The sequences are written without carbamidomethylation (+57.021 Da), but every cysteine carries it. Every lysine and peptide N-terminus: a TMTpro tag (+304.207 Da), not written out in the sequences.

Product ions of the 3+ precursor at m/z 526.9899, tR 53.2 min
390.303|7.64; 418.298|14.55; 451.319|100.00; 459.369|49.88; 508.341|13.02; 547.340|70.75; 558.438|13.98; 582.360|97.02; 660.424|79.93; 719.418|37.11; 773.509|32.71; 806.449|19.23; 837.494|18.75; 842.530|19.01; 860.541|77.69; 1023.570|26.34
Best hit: IEIISHMK, very high
Modified residues: only the fixed ones
Molecular formula: C59[13C]14H125N13[15N]4O18S
Calculated monoisotopic mass: 1577.9460 Da
Precursor error: +1.2 ppm
Source protein: Microtubule-actin cross-linking factor 1, isoforms 1/2/3/4/5 (MACF1, Q9UPN3)
Protein positions: 2922-2929
Species: Homo sapiens
Precursor neutral mass: 1577.948 Da
Residues the ladder does not order: none
Fragment ions:
390.303|7.64 "a1"; 418.298|14.55 "b1"; 451.319|100.00 "y1"; 459.369|49.88 "?"; 508.341|13.02 "?"; 547.340|70.75 "b2"; 558.438|13.98 "?"; 582.360|97.02 "y2"; 660.424|79.93 "b3"; 719.418|37.11 "y3"; 773.509|32.71 "b4"; 806.449|19.23 "y4"; 837.494|18.75 "?"; 842.530|19.01 "b5-H2O"; 860.541|77.69 "b5"; 1023.570|26.34 "?"

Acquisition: The material is from Homo sapiens. Recorded for this sample: run type: fraction series; extract: whole proteome (no phospho-enrichment); tmt channels: vehicle (DMSO) or ALK inhibitor (AL1), monoculture or coculture with fibroblasts, 4 replicates each; fraction: 23. Protease: trypsin. The measurements were made on Q Exactive.